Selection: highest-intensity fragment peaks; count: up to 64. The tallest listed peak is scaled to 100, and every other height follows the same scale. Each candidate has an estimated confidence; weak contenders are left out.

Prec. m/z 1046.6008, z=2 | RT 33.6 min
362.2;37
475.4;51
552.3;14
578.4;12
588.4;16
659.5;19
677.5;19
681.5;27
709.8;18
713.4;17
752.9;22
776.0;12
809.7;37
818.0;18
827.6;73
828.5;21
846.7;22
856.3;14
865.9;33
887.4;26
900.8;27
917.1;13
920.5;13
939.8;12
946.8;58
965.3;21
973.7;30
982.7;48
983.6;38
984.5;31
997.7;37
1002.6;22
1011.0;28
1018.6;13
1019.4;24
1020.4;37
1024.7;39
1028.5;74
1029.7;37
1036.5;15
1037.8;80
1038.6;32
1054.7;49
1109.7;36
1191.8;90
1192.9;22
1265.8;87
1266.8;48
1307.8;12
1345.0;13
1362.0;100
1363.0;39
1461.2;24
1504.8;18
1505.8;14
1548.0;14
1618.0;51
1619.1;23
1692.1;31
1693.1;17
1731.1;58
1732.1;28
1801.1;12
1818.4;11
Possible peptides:
1) TVTVGSSVGLHARPAAIISQK | 99%
Elemental formula: C91H158N28O28 | Monoisotopic mass: 2091.1800 Da | Precursor mass error: +3.3 ppm | Intensity explained: 62% | Backbone bonds with an ion: 14 of 20 | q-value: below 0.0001 | Protein: Phosphocarrier protein HPr (L860_08830, A0A9X5R365) | Position in protein: 5-25 | Order not fixed by the main ion series: T1-V2, T3-V4, S7-V8, G9-L10, P14-A15, S19-Q20
Peaks accounted for:
1362.0  y13
1191.8  y11
1265.8  b13
1037.8  parent-H2O^2
827.6  y8
946.8  y19^2
1731.1  b18
475.4  y4
1618.0  b17
1054.7  y10
1266.8  b13 13C
1363.0  y13 13C
809.7  b17^2
362.2  y3
1109.7  b12
1692.1  y17
973.7  b20^2
1732.1  b18 13C
681.5  y13^2
1619.1  b17 13C
846.7  y17^2
1192.9  y11 13C
828.5  y8 13C
659.5  y6
1504.8  b16
818.0  y16^2
1693.1  y17 13C
713.4  b8-H2O
588.4  y5
1548.0  y15
1505.8  b16 13C
1345.0  y13-NH3 or b14-H2O
1801.1  b19-NH3

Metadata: The sample is from Cutibacterium granulosum DSM 20700. Cleaved with trypsin. Fragmentation by CID; spectra measured on Orbitrap Fusion Lumos. Expect fragment mass errors of up to 0.5 m/z.